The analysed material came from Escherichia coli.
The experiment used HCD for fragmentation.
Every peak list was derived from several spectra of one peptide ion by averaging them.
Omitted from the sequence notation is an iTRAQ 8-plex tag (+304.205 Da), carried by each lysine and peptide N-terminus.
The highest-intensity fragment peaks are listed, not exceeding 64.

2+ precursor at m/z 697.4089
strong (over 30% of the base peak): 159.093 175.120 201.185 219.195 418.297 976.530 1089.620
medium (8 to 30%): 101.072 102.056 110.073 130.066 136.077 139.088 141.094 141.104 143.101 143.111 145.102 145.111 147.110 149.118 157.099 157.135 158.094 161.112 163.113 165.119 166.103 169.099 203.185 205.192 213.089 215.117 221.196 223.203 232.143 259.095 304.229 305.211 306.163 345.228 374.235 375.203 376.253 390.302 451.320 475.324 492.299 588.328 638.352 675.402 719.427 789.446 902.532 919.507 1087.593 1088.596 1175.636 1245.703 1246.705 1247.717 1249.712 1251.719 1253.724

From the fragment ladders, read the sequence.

The precursor appears at m/z 697.4089 with charge 2+; its neutral mass is 1392.803 Da.

y ladder (C-terminus first), start = water + proton (19.018):
y1 175.120: +156.102 = R
y2 232.143: +57.023 = G
y3 345.228: +113.085 = L/I
y4 492.299: +147.071 = F
y6 719.427: +227.128 = possibly A + R, or L/I + N, or Q + V (order not shown)
y8 919.507: +200.080 = possibly A + E, or C + P (order not shown)
y9 976.530: +57.023 = G
MH+ - last y ion: 417.28 = L/I with the terminal +304.21

Reading from the N-terminal end, the b series starts at a proton (1.007):
b1 418.297: +417.290 = L/I with the terminal +304.21
b2 475.324: +57.027 = G
b4 675.402: +200.078 = possibly A + E, or C + P (order not shown)
b5 789.446: +114.044 = N
b6 902.532: +113.086 = L/I

Sequence with mass gaps: LG[gap 200.078]NLFLGR. I and L are not distinguished.

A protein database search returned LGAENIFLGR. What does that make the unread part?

AE weighs 200.080, for the gap of 200.078.
The whole peptide comes to 1392.803 Da, against 1392.803 measured.

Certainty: confident, 99%
Peak annotations: 102.056 [immonium E], 158.094 [y1-NH3], 175.120 [y1], 215.117 [y2-NH3], 232.143 [y2], 305.211 [tag ion], 345.228 [y3], 375.203 [int NIF], 390.302 [a1], 418.297 [b1], 475.324 [b2], 492.299 [y4], 675.402 [b4], 719.427 [y6], 789.446 [b5], 902.532 [b6], 919.507 [y8], 976.530 [y9]